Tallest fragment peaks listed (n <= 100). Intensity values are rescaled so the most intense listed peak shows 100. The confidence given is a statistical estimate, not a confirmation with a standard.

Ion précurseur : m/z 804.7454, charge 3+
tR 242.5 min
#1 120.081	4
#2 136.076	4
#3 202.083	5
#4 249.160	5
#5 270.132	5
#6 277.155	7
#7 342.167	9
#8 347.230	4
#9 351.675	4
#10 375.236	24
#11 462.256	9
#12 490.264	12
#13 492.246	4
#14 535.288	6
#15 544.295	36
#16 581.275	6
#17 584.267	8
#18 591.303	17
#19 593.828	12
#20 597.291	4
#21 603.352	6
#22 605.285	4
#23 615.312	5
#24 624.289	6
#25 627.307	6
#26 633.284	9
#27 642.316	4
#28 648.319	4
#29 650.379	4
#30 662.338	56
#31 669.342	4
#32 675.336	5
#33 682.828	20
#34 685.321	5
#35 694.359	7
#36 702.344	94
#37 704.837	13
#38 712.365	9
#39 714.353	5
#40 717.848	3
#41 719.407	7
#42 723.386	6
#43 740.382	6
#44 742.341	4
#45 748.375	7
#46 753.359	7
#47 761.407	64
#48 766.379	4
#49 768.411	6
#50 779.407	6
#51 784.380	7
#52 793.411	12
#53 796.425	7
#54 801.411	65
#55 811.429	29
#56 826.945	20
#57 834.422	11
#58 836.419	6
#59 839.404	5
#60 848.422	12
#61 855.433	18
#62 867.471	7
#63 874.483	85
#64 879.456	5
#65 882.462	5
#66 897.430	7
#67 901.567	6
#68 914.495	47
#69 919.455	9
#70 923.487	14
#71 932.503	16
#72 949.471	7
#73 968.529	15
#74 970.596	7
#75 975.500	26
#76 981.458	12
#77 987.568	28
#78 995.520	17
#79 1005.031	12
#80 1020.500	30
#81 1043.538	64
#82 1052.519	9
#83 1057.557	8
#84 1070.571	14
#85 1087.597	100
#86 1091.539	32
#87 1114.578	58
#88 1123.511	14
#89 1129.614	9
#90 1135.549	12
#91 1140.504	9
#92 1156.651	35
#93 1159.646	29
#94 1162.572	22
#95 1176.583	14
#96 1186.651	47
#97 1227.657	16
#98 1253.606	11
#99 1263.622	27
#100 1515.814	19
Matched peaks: y3 +SIK (347.230); y4 +D (462.256); y5 +E (591.303); y6 +A (662.338); y7 +V (761.407); y8 +L (874.483); y9 +L (987.568); y11 +AT (1159.646); y14 +QDL (1515.814); y15^2 +H (826.945); y20^2 (1070.571); b2 +NS (202.083); b11 (1140.504); b8-H2O (742.341)
Plausible peptides:
  NSADTASLHQDLATLLVAEDSIK (secure)
Chemical formula: C102H170N28O39 | Calculated monoisotopic mass: 2411.2180 Da | Bonds covered: 13 of 22 | Protein's organism: Toxoplasma gondii | Order not shown by the fragments: N1-S2, D4-L8, Q10-D11, A13-T14, S21-K23
Apparently also in the isolation window: YLVKPAQATDVLAEIVPDDIRS, charge 3, m/z 805.11; its peaks: b2 (277.155); y3 (375.236); y4 (490.264); y6 (702.344); y7 (801.411); y8 (914.495); y9 (1043.538); y10 (1114.578); b11 (1186.651); y11 (1227.657)

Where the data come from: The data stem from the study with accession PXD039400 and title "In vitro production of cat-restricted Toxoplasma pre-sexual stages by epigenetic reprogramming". The study's record names Homo sapiens and Toxoplasma gondii RH. Proteolytic enzyme: trypsin. Acquisition instrument: Q Exactive HF.